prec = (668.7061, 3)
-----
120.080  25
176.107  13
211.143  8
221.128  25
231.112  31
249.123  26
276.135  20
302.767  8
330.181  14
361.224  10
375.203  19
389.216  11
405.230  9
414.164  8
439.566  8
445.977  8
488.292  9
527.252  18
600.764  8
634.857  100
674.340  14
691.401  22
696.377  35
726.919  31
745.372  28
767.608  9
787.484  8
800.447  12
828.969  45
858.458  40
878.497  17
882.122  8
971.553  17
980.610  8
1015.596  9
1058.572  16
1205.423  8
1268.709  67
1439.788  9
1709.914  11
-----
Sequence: FTVGFAIPLSIIAFTNHR (0.99)
Mods: none; Elemental formula: C96H146N24O23; Calculated mass: 2003.0993 Da; Observed mass: 2003.096 Da; Stretches of unproven order: F1-T2, P8-L9, S10-I11, F14-R18
Annotation: 120.080 is Imm-F, 211.143 is int IP, 221.128 is a2, 231.112 is b2-H2O, 249.123 is b2, 276.135 is int GFA, 330.181 is b3-H2O, 375.203 is int VGFA, 389.216 is int GFAI, 634.857 is y11²⁺, 674.340 is y5, 691.401 is y12²⁺, 726.919 is y13²⁺, 745.372 is y6, 800.447 is y14²⁺, 828.969 is y15²⁺, 858.458 is y7, 878.497 is y16²⁺, 1058.572 is y9, 1268.709 is y11

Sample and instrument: The sample: run type: standard. For these spectra the fragmentation method was HCD. The sample consists of synthetic peptides.